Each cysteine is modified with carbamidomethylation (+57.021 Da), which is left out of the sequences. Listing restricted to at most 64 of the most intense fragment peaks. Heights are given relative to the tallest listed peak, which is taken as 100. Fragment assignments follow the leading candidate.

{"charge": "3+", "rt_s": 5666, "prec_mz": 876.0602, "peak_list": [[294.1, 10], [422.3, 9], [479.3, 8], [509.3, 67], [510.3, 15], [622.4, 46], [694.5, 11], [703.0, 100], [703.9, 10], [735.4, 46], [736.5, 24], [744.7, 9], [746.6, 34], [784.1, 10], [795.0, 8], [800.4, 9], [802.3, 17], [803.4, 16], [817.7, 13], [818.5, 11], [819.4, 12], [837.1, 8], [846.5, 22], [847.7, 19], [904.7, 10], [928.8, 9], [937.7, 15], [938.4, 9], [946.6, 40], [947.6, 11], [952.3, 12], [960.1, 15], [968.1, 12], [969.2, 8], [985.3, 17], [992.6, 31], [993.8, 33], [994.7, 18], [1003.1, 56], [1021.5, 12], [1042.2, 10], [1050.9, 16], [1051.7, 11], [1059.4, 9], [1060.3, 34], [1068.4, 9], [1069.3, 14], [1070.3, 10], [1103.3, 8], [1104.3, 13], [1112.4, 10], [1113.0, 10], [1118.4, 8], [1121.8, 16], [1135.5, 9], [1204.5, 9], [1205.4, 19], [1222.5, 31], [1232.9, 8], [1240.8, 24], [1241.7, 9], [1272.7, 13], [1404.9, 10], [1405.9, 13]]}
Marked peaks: y11^2 703.0 | y4 509.3 | b19^2 1003.1 | y5 622.4 | y6 735.4 | b18^2 946.6 | y12^2 746.6 | b19-18^2 993.8 | y8 992.6 | b13 1222.5 | b23^2 1240.8 | y6 M+1 736.5 | y7-18 846.5 | b9-17 802.3 | y4 M+1 510.3 | y19^2 1069.3 | b16^2 817.7 | b11 1021.5 | b9 819.4 | y2 294.1 | y20^2 1112.4 | y15^2 904.7 | y3 422.3 | b12 1135.5 | b20^2 1059.4
Call: NSSNSGGSQN[Deamidated]SNSPWEQEIISQFK, 35% / N[Deamidated]SSNSGGSQNSNSPWEQEIISQFK, 30% / NSSNSGGSQNSN[Deamidated]SPWEQEIISQFK, 15% / NSSN[Deamidated]SGGSQNSNSPWEQEIISQFK, 10%
From protein: Uncharacterized protein (mhp493, Q600G2) | Location: 767-790 | Observed mass: 2625.159 Da

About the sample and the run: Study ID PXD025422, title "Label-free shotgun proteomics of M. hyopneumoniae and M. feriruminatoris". Species in the dataset: Mesomycoplasma hyopneumoniae 232 and Mycoplasma feriruminatoris. Conditions of this sample: strain: 232; material: cells; medium: Hayflick medium without glucose with 0.5% sodium pyruvate; time: 48 h growth. Digestion protease: trypsin. Instrument = LTQ Orbitrap Velos; fragmentation = CID. Fragment m/z values are accurate only to about 0.5.